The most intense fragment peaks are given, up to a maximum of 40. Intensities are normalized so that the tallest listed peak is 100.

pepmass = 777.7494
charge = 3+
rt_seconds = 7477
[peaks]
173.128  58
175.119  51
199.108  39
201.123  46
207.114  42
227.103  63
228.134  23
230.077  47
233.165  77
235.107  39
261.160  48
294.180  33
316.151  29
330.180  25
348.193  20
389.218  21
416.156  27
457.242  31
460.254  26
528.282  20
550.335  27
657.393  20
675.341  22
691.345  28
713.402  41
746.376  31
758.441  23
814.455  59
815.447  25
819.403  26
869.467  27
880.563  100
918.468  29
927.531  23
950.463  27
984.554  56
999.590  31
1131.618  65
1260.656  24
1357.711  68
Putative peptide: FIQAWQSLPEFGLTYYLVR (90%)
Monoisotopic mass: 2330.2099 Da; Bonds covered: 12 of 18; Source protein: Fermitin family homolog 1 (FERMT1, Q9BQL6); Species: Homo sapiens; Stretches of unproven order: F1-I2, W5-L8, Y16-V18
Peaks accounted for: y1+ at 175.12, a2+ at 233.17, b2+ at 261.16, b3+ at 389.22, b4+ at 460.25, y4+ at 550.34, y5+ at 713.40, y6+ at 814.46, y7+ at 927.53, y8+ at 984.55, y9+ at 1131.62, y10+ at 1260.66, y11+ at 1357.71
Probably mixed in: TVDLQDAEEAVELVQYAYFK (3+, m/z 777.72): b2+ at 201.12, y2+ at 294.18, b3+ at 316.15, y3+ at 457.24, y4+ at 528.28, y5+ at 691.35, y6+ at 819.40, y7+ at 918.47

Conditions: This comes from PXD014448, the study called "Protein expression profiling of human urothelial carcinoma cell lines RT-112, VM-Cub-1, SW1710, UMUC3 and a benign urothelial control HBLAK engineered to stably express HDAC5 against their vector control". Origin (species): Homo sapiens. The sample: strain: RT-112; material: cultured cells; genotype: empty vector control; health: urothelial carcinoma; medium: DMEM GlutaMAX with 10% fetal calf serum. Proteolysis: trypsin. MS2 spectra: HCD, acquired on Q Exactive.